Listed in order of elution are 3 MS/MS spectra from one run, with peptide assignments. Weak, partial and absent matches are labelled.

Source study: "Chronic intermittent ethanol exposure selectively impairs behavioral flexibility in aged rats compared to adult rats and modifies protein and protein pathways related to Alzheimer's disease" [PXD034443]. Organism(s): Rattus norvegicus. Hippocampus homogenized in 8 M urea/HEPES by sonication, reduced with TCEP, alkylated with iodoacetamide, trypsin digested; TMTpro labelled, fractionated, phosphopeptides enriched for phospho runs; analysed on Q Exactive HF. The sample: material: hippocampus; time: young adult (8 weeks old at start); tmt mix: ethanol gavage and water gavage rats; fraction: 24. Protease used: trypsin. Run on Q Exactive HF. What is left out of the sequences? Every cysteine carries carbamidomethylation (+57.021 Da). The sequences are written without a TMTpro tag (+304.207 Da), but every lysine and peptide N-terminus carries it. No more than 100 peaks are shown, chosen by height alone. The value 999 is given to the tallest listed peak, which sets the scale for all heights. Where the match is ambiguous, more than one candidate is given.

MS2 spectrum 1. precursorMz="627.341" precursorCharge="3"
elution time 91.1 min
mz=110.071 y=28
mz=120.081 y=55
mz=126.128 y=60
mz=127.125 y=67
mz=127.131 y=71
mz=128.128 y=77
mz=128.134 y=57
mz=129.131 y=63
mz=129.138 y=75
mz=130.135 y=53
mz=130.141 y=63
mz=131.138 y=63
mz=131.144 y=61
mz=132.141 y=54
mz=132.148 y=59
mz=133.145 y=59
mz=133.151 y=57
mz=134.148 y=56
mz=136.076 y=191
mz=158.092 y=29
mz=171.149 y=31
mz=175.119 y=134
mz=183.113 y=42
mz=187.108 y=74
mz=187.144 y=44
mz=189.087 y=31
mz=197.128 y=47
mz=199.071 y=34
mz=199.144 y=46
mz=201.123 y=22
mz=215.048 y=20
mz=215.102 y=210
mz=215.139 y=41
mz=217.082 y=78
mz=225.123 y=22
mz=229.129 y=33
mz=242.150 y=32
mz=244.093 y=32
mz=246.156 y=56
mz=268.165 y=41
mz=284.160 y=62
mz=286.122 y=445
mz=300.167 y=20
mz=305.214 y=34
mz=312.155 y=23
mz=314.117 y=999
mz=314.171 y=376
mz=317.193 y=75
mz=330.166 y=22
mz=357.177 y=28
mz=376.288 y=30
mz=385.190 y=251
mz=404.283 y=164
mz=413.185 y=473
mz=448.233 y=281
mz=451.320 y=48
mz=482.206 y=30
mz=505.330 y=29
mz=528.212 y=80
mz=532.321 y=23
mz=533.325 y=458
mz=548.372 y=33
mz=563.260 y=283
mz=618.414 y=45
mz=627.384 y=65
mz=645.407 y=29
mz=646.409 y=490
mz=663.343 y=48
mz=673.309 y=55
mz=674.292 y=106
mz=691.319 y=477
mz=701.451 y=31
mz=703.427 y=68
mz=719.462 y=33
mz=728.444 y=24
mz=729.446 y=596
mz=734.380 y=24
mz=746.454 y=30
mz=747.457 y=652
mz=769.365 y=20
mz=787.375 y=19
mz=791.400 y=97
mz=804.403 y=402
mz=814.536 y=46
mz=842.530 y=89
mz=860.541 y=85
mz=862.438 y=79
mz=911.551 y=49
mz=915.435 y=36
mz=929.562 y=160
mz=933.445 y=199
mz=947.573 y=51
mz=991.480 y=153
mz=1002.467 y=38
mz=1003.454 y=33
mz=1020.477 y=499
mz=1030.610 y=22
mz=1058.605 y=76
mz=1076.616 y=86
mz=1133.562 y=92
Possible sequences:
- VELTLSELQDMAAR 99%
Organism: Rattus norvegicus
Ion assignments:
175.119	y1
246.156	y2
317.193	y3
448.233	y4
563.260	y5
691.319	y6
804.403	y7
933.445	y8
1020.477	y9
1133.562	y10
404.283	b1
533.325	b2
646.409	b3
747.457	b4
860.541	b5
947.573	b6
1076.616	b7
158.092	y1-NH3
229.129	y2-NH3
300.167	y3-NH3
673.309	y6-H2O
674.292	y6-NH3
787.375	y7-NH3
915.435	y8-H2O
1002.467	y9-H2O
1003.454	y9-NH3
729.446	b4-H2O
842.530	b5-H2O
929.562	b6-H2O
1058.605	b7-H2O
376.288	a1
505.330	a2
618.414	a3
719.462	a4
183.113	LS-H2O internal
187.144	LT-CO internal
189.087	SE-CO internal
197.128	LT-H2O internal
199.071	SE-H2O internal
201.123	LS internal
215.139	LT internal
217.082	SE internal
242.150	LQ internal
244.093	QD internal
312.155	LSE-H2O internal
330.166	LSE internal
357.177	LQD internal
305.214	cleaved tag
126.128	tag reporter
127.125	tag reporter
127.131	tag reporter
128.128	tag reporter
128.134	tag reporter
129.131	tag reporter
129.138	tag reporter
130.135	tag reporter
130.141	tag reporter
131.138	tag reporter
131.144	tag reporter
132.141	tag reporter
132.148	tag reporter
133.145	tag reporter
133.151	tag reporter
134.148	tag reporter

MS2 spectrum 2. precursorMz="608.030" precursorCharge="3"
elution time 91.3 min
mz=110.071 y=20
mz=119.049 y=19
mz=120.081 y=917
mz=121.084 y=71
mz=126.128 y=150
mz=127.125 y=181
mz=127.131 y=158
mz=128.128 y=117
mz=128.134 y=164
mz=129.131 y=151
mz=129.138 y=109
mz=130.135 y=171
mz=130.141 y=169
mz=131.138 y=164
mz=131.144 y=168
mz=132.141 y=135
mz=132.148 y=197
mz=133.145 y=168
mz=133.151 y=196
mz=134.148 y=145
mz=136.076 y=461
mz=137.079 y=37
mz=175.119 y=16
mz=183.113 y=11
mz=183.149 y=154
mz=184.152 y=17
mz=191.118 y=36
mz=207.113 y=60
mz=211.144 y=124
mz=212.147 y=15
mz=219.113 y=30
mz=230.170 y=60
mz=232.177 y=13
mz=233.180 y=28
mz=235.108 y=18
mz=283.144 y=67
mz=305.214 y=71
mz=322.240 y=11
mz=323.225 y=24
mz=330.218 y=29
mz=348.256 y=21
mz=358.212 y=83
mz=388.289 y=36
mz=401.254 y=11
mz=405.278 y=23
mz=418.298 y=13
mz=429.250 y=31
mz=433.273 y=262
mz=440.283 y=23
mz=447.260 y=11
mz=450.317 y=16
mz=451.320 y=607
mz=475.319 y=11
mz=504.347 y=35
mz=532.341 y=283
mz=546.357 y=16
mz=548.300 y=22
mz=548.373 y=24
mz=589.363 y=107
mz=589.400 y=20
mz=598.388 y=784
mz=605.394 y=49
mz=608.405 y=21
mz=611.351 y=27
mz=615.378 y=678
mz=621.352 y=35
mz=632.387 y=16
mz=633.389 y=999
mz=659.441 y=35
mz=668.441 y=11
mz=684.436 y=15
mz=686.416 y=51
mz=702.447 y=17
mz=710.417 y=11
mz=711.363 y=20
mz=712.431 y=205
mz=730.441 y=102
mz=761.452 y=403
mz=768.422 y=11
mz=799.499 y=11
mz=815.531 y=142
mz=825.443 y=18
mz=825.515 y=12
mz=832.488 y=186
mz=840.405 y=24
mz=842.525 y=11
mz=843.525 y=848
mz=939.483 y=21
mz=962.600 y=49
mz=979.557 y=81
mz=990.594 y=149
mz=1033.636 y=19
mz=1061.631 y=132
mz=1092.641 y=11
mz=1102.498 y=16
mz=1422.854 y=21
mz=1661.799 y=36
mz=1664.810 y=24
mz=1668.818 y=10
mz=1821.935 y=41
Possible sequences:
- QVTPLFAYFK 99%
Organism: Rattus norvegicus
Ion assignments:
451.320	y1
598.388	y2
761.452	y3
832.488	y4
979.557	y5
1092.641	y6
433.273	b1
532.341	b2
633.389	b3
730.441	b4
843.525	b5
990.594	b6
1061.631	b7
615.378	b3-H2O
712.431	b4-H2O
825.515	b5-H2O
405.278	a1
504.347	a2
605.394	a3
702.447	a4
815.531	a5
962.600	a6
1033.636	a7
183.149	PL-CO internal
191.118	FA-CO internal
207.113	AY-CO internal
211.144	PL internal
219.113	FA internal
235.108	AY internal
358.212	PLF internal
429.250	PLFA internal
120.081	Imm-F
136.076	Imm-Y
305.214	cleaved tag
126.128	tag reporter
127.125	tag reporter
127.131	tag reporter
128.128	tag reporter
128.134	tag reporter
129.131	tag reporter
129.138	tag reporter
130.135	tag reporter
130.141	tag reporter
131.138	tag reporter
131.144	tag reporter
132.141	tag reporter
132.148	tag reporter
133.145	tag reporter
133.151	tag reporter
134.148	tag reporter
121.084	Imm-F isotope
137.079	Imm-Y isotope
184.152	PL-CO internal isotope
212.147	PL internal isotope

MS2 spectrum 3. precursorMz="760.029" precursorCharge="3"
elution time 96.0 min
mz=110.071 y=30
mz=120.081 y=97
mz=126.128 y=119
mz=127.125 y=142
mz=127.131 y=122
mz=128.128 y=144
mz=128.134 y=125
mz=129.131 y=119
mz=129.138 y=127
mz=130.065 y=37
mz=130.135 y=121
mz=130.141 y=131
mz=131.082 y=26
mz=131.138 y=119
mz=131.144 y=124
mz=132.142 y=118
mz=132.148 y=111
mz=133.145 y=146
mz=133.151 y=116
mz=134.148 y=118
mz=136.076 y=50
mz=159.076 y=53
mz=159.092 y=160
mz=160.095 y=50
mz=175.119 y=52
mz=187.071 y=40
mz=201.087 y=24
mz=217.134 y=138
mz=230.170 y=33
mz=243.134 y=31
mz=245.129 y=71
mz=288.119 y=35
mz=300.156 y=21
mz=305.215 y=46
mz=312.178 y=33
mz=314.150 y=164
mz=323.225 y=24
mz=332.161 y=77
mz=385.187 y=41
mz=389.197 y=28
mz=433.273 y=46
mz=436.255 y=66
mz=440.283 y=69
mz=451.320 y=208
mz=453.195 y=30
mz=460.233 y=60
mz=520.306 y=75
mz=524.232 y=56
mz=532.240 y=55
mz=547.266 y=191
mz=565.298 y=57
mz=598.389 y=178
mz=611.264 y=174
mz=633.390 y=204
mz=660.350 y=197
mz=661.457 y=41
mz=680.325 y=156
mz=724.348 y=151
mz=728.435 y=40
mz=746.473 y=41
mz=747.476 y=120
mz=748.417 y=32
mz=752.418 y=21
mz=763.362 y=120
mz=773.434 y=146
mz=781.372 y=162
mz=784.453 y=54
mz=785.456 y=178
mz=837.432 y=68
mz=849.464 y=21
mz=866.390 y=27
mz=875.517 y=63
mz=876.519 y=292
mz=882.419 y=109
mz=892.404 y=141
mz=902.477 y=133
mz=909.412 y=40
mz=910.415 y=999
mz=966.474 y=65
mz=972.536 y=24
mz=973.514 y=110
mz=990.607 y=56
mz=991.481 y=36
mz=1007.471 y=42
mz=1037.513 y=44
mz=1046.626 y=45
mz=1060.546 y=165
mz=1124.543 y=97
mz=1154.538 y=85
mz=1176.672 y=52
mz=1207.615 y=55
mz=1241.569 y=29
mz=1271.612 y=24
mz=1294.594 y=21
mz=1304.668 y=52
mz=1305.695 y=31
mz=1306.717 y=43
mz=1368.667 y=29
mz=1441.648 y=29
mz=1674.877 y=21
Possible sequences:
- MEDTEPFSAELLSAMM[Oxidation]R 55%
- MEDTEPFSAELLSAM[Oxidation]MR 45%
The doubt is over which residue is modified.
Organism: Rattus norvegicus
Ion assignments, assuming the first:
175.119	y1
453.195	y3
524.232	y4
611.264	y5
724.348	y6
837.432	y7
966.474	y8
1037.513	y9
1124.543	y10
1271.612	y11
1368.667	y12
436.255	b1
565.298	b2
680.325	b3
781.372	b4
910.415	b5
1007.471	b6
1154.538	b7
1241.569	b8
1441.648	b10
389.197	y3-CH4SO
460.233	y4-CH4SO
547.266	y5-CH4SO
660.350	y6-CH4SO
773.434	y7-CH4SO
902.477	y8-CH4SO
973.514	y9-CH4SO
1060.546	y10-CH4SO
1207.615	y11-CH4SO
1304.668	y12-CH4SO
763.362	b4-H2O
892.404	b5-H2O
1294.594	b9-H2O
882.419	a5
288.119	SAE internal
314.150	PFS-H2O internal
332.161	PFS internal
532.240	PFSAE internal
120.081	Imm-F
305.215	cleaved tag
126.128	tag reporter
127.125	tag reporter
127.131	tag reporter
128.128	tag reporter
128.134	tag reporter
129.131	tag reporter
129.138	tag reporter
130.135	tag reporter
130.141	tag reporter
131.138	tag reporter
131.144	tag reporter
132.142	tag reporter
132.148	tag reporter
133.145	tag reporter
133.151	tag reporter
134.148	tag reporter